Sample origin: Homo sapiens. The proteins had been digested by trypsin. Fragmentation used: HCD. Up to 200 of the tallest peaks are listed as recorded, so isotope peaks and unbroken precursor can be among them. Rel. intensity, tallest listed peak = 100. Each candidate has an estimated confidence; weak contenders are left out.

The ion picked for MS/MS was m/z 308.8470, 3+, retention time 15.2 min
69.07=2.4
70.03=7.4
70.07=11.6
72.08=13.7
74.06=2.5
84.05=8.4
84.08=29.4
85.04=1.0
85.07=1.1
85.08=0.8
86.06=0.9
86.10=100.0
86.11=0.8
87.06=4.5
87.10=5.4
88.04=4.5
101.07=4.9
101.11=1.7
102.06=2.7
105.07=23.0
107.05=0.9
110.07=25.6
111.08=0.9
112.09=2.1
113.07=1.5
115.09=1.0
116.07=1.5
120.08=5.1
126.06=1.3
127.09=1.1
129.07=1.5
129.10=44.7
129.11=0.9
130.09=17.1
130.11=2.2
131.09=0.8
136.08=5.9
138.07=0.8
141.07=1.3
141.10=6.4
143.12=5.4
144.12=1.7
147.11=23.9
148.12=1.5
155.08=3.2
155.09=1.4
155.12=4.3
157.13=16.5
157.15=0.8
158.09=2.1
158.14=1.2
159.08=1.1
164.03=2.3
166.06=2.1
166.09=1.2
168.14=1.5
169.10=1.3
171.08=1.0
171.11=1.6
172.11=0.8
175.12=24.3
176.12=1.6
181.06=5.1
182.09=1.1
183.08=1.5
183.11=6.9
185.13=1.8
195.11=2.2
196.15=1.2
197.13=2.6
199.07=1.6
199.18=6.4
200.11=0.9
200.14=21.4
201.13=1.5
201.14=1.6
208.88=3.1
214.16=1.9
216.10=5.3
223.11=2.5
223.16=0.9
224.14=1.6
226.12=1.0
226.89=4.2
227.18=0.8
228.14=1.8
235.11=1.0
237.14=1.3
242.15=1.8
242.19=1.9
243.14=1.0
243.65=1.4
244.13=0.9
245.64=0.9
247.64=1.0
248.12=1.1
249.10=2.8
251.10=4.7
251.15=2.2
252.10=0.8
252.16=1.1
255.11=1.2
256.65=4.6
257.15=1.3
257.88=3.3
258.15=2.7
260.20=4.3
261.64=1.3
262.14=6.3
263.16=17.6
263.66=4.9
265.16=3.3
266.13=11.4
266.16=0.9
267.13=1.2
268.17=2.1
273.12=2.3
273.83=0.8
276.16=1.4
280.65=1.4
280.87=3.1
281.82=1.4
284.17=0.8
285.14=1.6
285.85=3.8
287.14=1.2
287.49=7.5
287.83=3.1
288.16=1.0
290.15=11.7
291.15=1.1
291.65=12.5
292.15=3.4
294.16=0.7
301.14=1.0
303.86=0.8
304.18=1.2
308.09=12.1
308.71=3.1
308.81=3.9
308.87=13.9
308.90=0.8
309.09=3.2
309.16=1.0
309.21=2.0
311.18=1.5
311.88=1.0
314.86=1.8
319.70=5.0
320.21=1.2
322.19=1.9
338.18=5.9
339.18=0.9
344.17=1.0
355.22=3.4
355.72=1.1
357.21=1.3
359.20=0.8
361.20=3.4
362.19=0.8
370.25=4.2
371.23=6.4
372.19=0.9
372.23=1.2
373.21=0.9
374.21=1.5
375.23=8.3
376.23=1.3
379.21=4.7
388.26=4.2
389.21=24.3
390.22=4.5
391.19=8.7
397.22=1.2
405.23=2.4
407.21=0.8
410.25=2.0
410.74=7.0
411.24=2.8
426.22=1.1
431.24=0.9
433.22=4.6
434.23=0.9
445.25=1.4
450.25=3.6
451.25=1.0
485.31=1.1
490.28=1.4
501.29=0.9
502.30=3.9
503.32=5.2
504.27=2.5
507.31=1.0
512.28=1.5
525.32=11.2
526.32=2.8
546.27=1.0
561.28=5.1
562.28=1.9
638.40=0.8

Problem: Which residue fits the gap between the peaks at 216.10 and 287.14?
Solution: The spacing of 71.04 matches alanine (A), whose residue mass is 71.04.

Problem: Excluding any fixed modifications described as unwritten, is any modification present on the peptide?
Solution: No, none.

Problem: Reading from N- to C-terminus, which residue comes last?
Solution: Lysine, i.e. K.

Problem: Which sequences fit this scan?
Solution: SQAIHQLK [high, 99%]

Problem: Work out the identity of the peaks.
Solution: [(74.06, "y1++"), (84.05, "imm. Q-NH3"), (84.08, "imm. K-NH3"), (85.08, "imm. K-NH3 iso1"), (86.10, "imm. L/I"), (87.10, "imm. L/I iso1"), (101.07, "imm. Q"), (101.11, "imm. K"), (110.07, "imm. H"), (111.08, "imm. H iso1"), (129.10, "y1-H2O"), (130.09, "y1-NH3"), (130.11, "y1-H2O iso1"), (131.09, "y1-NH3 iso1"), (147.11, "y1"), (148.12, "y1 iso1"), (199.07, "b2-NH3"), (216.10, "b2"), (242.19, "y2-H2O"), (260.20, "y2"), (263.16, "y4++"), (263.66, "y4++ iso1"), (287.14, "b3"), (319.70, "y5++"), (320.21, "y5++ iso1"), (322.19, "int AIH"), (355.22, "y6++"), (355.72, "y6++ iso1"), (370.25, "y3-H2O"), (371.23, "y3-NH3"), (372.23, "y3-NH3 iso1"), (379.21, "int IHQ"), (388.26, "y3"), (410.74, "y7-NH3++"), (411.24, "y7-NH3++ iso1"), (450.25, "int QAIH"), (451.25, "int QAIH iso1"), (507.31, "y4-H2O"), (525.32, "y4"), (526.32, "y4 iso1"), (638.40, "y5")]

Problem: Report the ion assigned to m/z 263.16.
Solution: m/z 263.16 corresponds to y4++, i.e. the last 4 residues (HQLK), charge 2+.

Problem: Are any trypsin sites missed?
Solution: None.